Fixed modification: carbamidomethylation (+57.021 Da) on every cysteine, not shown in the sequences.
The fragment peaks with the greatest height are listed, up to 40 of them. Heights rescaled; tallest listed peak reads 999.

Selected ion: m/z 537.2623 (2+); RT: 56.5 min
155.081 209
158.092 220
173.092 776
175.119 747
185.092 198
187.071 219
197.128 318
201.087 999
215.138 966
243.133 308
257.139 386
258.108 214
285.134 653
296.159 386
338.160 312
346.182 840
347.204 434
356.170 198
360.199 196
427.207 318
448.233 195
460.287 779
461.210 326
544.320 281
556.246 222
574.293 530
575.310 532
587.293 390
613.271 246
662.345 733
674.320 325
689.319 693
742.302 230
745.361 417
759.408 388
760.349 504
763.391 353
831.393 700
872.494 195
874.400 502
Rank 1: ELAADLDGNR (99%)
Mods: none | Formula: C43H72N14O18 | Theoretical neutral mass: 1072.5149 Da | Error: -4.5 ppm | Explained intensity: 37% | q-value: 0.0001 | Species: Ruegeria pomeroyi | Precursor neutral mass: 1072.510 Da
Peak annotations: 158.09: y1-NH3+; 175.12: y1+; 215.14: a2+; 243.13: b2+; 258.11: AAD internal; 296.16: b3-H2O+; 346.18: y3+; 461.21: y4+; 574.29: y5+; 689.32: y6+; 760.35: y7+; 831.39: y8+
Likely interfering peptide: HFAAEGETTSDLATR [z=3] - 285.13: b2+; 347.20: y3+; 356.17: b3+; 427.21: b4+; 460.29: y4+; 556.25: b5+; 575.31: y5+; 613.27: b6+; 662.35: y6+; 763.39: y7+

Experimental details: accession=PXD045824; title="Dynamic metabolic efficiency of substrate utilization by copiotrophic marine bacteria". Organisms in this study: Alteromonas macleodii and Ruegeria pomeroyi DSS-3. Sample conditions: strain: DSS-3; material: cells; medium: acetate. The protease here was trypsin. Source instrument: Orbitrap Fusion.